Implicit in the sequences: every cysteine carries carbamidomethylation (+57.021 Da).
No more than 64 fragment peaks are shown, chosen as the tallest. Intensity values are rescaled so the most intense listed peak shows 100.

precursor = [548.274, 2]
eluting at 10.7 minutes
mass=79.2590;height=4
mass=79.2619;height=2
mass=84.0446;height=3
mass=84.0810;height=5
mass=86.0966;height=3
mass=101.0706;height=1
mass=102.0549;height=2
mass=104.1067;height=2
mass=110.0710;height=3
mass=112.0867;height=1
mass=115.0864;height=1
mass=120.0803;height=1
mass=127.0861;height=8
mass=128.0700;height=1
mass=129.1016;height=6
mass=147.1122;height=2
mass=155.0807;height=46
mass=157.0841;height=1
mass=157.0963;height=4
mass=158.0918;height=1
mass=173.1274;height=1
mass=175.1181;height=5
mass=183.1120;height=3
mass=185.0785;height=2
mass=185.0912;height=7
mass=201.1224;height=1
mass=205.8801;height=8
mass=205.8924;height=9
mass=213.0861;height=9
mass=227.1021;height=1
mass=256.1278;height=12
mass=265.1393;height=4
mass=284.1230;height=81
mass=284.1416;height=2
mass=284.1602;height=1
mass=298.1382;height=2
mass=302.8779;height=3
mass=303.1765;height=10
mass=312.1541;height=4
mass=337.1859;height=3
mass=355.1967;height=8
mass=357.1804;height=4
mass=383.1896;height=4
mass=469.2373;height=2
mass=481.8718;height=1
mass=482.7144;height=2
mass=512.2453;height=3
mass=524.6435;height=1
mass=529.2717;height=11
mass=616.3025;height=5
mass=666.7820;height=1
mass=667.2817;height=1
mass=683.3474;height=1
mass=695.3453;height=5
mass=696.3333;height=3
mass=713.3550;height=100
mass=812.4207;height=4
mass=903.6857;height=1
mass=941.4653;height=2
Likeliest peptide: [+26.0157]-AGEVPSPEAGR - 0.85 or something unlisted - 0.15
Matched intensity: 80%; Backbone bonds with an ion: 7 of 10; Protein: Mitochondrial fission process protein 1 (Mtfp1, Q9CRB8); Species: Mus musculus; Neutral mass: 1094.533 Da
Fragment matches: {"imm. E-H2O": 84.0446, "imm. E": 102.0549, "imm. R-NH3": 112.0867, "a2": 127.0861, "b2": 155.0807, "internal PS-CO": 157.0963, "y1-NH3": 158.0918, "y1": 175.1181, "internal PS": 185.0912, "internal PE": 227.1021, "a3": 256.1278, "y5(2+)": 265.1393, "b3": 284.1230, "internal VPS": 284.1602, "internal PEA": 298.1382, "y3": 303.1765, "a4": 355.1967, "y7(2+)": 357.1804, "b4": 383.1896, "y5-NH3": 512.2453, "y5": 529.2717, "y6": 616.3025, "y7-H2O": 695.3453, "y7-NH3": 696.3333, "y7": 713.3550, "y8": 812.4207, "y9": 941.4653}

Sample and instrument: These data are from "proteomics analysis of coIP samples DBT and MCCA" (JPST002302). The sample analysed here came from Mus musculus. Conditions of this sample: treatment: anti-DBT antibody pull-down. Proteins were subjected to digestion with trypsin. Which instrument and fragmentation? Q Exactive and HCD.